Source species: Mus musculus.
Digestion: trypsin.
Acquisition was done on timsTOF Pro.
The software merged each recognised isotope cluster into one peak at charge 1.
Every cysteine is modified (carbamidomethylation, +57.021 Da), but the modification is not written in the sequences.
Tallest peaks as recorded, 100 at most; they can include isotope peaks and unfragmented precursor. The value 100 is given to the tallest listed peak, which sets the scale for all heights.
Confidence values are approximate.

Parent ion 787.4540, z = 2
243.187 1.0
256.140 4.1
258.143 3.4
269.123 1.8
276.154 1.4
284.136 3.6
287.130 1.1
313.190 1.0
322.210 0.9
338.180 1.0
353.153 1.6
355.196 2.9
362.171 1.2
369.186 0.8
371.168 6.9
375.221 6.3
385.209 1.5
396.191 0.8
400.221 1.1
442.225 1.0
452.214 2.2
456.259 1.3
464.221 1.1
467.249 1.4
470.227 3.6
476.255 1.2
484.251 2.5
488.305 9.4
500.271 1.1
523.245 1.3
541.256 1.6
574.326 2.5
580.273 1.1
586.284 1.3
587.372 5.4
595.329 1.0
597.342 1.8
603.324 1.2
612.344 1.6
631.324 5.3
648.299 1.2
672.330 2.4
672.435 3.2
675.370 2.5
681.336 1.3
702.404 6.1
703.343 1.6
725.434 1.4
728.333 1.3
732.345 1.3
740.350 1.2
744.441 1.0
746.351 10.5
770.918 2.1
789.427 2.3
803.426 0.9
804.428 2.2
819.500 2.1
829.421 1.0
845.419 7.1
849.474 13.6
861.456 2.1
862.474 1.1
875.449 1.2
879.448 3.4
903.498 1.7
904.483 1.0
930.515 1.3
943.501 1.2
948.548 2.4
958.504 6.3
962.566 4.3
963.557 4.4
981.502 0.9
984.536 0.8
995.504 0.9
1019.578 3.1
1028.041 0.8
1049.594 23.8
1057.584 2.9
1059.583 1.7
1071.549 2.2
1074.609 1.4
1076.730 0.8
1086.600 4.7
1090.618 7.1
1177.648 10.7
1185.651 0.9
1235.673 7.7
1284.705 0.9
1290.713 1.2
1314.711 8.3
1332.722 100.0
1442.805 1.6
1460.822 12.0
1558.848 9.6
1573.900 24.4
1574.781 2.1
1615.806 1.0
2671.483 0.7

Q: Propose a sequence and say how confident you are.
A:
* LKPWSLFDVLVEK (0.99)

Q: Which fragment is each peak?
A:
1332.722: y(11)
1573.900: prec
1049.594: y(9)
849.474: y(7)
1460.822: y(12)
746.351: internal-PWSLFD
488.305: y(4)
1314.711: y(11)-H2O
1235.673: y(10)
375.221: y(3)
702.404: y(6)
587.372: y(5)
631.324: internal-PWSLF
1086.600: b(9)
962.566: y(8)
258.143: y(2)-H2O
612.344: b(5)
1442.805: y(12)-H2O
276.154: y(2)
725.434: b(6)
362.171: internal-FDV
595.329: b(5)-NH3
322.210: b(3)-NH3

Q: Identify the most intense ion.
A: The ion at m/z 1332.722 is y(11), corresponding to the last 11 residues (PWSLFDVLVEK), charge 1+.

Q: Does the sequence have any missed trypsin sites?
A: Zero missed sites.